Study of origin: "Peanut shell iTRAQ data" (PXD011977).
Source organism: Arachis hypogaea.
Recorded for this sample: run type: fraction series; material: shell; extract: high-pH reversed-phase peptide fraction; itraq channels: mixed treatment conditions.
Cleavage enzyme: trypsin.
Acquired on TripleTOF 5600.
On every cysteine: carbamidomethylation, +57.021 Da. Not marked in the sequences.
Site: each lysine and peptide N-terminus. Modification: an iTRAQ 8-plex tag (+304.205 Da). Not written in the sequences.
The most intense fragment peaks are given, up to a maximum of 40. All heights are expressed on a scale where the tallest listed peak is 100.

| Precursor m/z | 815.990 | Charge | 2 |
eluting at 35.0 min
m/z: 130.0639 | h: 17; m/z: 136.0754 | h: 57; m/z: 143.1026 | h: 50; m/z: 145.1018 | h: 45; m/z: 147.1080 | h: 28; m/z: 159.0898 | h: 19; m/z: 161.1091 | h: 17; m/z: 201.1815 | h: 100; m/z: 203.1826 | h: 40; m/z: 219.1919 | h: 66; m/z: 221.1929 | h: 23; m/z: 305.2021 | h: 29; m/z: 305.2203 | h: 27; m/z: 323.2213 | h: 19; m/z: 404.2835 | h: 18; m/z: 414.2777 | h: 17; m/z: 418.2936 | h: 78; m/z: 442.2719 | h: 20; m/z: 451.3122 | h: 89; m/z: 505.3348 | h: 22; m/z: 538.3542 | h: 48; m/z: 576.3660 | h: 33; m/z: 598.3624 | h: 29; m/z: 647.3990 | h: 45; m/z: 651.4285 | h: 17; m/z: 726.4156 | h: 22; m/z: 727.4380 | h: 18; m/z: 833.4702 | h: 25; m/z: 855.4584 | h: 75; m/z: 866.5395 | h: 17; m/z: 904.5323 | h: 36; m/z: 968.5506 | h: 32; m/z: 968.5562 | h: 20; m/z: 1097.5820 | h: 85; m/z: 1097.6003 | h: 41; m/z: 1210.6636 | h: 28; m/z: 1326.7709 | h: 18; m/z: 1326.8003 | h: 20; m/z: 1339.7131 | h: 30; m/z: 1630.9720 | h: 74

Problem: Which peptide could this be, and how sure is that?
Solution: LSAAWALYK
Estimated probability: 99%
Alternatives: n/a

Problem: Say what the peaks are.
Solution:
Imm-Y: 136.0754
Imm-W: 159.0898
b1: 418.2936
y1: 451.3122
b2: 505.3348
b3: 576.3660
b4: 647.3990
b5: 833.4702
b6: 904.5323
prec: 1630.9720

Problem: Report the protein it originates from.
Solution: phosphoenolpyruvate carboxylase (Ahy_B02g057774, A0A445ACW6), residues 608 to 616 (other genes whose proteins hold it: 5).

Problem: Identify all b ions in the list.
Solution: b1, b2, b3, b4, b5 and b6.

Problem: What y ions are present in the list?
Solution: y1.

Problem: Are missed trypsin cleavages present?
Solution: Zero.